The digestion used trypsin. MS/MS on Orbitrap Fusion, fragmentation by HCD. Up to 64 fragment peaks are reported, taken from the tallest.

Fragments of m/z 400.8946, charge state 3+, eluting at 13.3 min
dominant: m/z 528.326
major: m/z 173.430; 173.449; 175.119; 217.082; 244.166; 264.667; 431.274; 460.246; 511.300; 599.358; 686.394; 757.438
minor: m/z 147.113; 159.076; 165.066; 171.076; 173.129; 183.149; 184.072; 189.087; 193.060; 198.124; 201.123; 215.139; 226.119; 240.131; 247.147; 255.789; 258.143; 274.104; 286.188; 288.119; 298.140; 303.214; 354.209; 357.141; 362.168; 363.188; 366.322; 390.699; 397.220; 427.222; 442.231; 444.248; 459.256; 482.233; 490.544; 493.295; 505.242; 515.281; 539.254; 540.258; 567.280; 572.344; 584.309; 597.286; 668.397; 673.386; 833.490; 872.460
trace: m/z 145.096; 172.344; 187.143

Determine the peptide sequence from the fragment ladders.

A precursor at m/z 400.8946 with charge 3+ means a neutral mass of 1199.662 Da.

From a start of water plus a proton (19.018), the y ions read from the C-terminal end:
y1 175.119: +156.101 = R
y2 303.214: +128.095 = K
y3 431.274: +128.060 = Q
y4 528.326: +97.052 = P
y5 599.358: +71.032 = A
y6 686.394: +87.036 = S
y7 757.438: +71.044 = A
y8 872.460: +115.022 = D
Spacing between the final y ion and MH+: 328.21 = a gap (residues unknown)

Start at 1.007 (a proton) and follow the b series from the N-terminus:
b? 444.248: +443.241 = a gap (residues unknown)
b? 515.281: +71.033 = A

The steps fix <328.21>DASAPQKR, where a mass stands for residues that they leave open.

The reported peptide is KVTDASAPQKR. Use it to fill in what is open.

Gap 328.21 -> KVT (328.211)
Calculated mass 1199.662 Da; observed 1199.662 Da.

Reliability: secure
Fragment ions:
- int(AS), 159.076
- int(VT-CO), 173.129
- y1, 175.119
- int(TD-CO), 189.087
- int(PQ-CO), 198.124
- int(VT), 201.123
- int(TD), 217.082
- int(PQ), 226.119
- b5²⁺, 258.143
- y4²⁺, 264.667
- int(DAS), 274.104
- y2-NH3, 286.188
- int(TDA), 288.119
- y2, 303.214
- b4-NH3, 427.222
- y3, 431.274
- b4, 444.248
- y4-NH3, 511.300
- b5, 515.281
- y4, 528.326
- b6-H2O, 584.309
- y5, 599.358
- y6, 686.394
- y7, 757.438
- y8, 872.460